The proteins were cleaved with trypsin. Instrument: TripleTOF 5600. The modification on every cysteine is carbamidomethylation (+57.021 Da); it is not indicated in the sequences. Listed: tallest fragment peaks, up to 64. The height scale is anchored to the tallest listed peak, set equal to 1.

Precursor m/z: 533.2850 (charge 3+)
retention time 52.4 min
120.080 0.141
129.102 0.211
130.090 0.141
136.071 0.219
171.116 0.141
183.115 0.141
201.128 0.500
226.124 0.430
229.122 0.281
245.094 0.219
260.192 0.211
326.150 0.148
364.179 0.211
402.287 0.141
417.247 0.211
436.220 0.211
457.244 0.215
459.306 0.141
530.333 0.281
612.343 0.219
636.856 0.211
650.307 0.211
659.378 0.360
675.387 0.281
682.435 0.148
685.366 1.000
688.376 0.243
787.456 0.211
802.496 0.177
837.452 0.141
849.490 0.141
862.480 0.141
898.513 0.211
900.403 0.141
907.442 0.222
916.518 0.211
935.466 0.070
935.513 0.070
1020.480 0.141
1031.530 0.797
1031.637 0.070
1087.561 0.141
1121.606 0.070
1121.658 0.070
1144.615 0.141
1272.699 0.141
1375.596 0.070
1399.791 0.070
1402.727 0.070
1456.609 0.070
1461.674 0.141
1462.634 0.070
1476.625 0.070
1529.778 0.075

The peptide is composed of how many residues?
The peptide has 14 residues.

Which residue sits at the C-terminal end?
The residue is arginine (R).

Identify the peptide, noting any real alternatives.
DLPGALDEKELIER 0.99

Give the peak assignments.
417.247,y3+
530.333,y4+
659.378,y5+
787.456,y6+
916.518,y7+
1031.530,y8+
1144.615,y9+
1272.699,y11+
636.856,y11++
685.366,y12++
229.122,b2+
898.513,y7-H2O+
436.220,b5-H2O+
201.128,a2+

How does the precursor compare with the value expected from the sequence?
Since the calculated m/z is 533.2859, the error works out to -1.7 ppm.

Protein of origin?
ADP-ribosylation factor-like 8A (A0A8C2I197), residues 156 to 169 (shared; other genes: 5).

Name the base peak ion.
Identity of m/z 685.366: y12++ - the last 12 residues (PGALDEKELIER), charge 2+.

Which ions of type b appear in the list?
b2.